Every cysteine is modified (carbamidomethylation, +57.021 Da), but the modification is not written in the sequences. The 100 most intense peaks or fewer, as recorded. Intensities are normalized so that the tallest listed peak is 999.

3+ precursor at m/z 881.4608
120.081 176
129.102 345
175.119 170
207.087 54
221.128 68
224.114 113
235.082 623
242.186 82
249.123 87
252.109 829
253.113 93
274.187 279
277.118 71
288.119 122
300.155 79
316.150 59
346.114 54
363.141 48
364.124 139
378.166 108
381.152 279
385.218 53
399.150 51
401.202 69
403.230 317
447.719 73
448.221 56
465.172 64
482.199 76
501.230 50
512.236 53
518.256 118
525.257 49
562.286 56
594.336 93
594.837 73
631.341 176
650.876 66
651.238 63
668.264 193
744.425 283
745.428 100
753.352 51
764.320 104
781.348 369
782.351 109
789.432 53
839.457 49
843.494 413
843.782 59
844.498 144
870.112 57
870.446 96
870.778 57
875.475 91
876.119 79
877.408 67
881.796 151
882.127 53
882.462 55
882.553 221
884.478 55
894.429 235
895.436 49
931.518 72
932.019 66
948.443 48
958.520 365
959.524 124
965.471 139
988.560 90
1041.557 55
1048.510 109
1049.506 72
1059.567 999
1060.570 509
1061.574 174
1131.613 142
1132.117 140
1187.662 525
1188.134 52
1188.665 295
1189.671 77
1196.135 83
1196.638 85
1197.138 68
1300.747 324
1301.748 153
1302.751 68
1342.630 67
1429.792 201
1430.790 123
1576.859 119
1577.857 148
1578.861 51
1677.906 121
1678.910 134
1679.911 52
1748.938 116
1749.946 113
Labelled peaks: 120.081: Imm-F, 175.119: y1, 221.128: internal TF-CO, 224.114: a2, 235.082: b2-NH3, 242.186: internal LK, 249.123: internal TF, 252.109: b2, 253.113: b2 M+1, 274.187: y2, 277.118: internal FE, 288.119: internal ETG, 300.155: internal GEL, 316.150: internal TDV, 363.141: b3-H2O, 364.124: b3-NH3, 378.166: internal TFE, 381.152: b3, 385.218: y3-H2O, 401.202: internal TGEL, 403.230: y3, 447.719: b8^2+, 448.221: b8^2+ M+1, 465.172: b4-NH3, 482.199: b4, 501.230: y4-NH3, 518.256: y4, 594.336: y10^2+, 594.837: y10^2+ M+1, 631.341: y5, 650.876: y11^2+, 651.238: b6-NH3, 668.264: b6, 744.425: y6, 745.428: y6 M+1, 753.352: a7, 764.320: b7-NH3, 781.348: b7, 782.351: b7 M+1, 839.457: y14^2+, 843.494: y7, 844.498: y7 M+1, 877.408: b8-NH3, 894.429: b8, 895.436: b8 M+1, 931.518: y16^2+, 932.019: y16^2+ M+1, 948.443: b9-NH3, 958.520: y8, 959.524: y8 M+1, 965.471: b9, 1041.557: y9-H2O, 1048.510: b10-H2O, 1049.506: b10-H2O M+1, 1059.567: y9, 1060.570: y9 M+1, 1061.574: y9 M+2, 1131.613: y20^2+, 1132.117: y20^2+ M+1, 1187.662: y10, 1188.665: y10 M+1, 1189.671: y10 M+2, 1196.135: y21^2+, 1196.638: y21^2+ M+1, 1197.138: y21^2+ M+2, 1300.747: y11, 1301.748: y11 M+1, 1302.751: y11 M+2, 1342.630: b12, 1429.792: y12, 1430.790: y12 M+1, 1576.859: y13, 1577.857: y13 M+1, 1578.861: y13 M+2, 1677.906: y14, 1678.910: y14 M+1, 1679.911: y14 M+2, 1748.938: y15, 1749.946: y15 M+1
Ranking:
- NHETGELLATFELKTDVLIDEVR	secure
Modifications: none
Error: +0.2 ppm
Matched intensity: 88%
Protein match: Aconitate hydratase B (acnB, P36683)
Organism: Escherichia coli
Measured neutral mass: 2641.361 Da
Residues whose order the peaks leave open: N1-H2, G5-E6

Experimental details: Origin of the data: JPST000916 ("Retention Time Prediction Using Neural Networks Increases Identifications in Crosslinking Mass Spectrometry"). Material from Escherichia coli was analysed. Sample conditions: material: Fanconi anaemia monoubiquitin ligase complex; extract: SCX fractionation; fraction: SCX 25 to 28. The proteins underwent trypsin digestion. Instrument of acquisition: Q Exactive.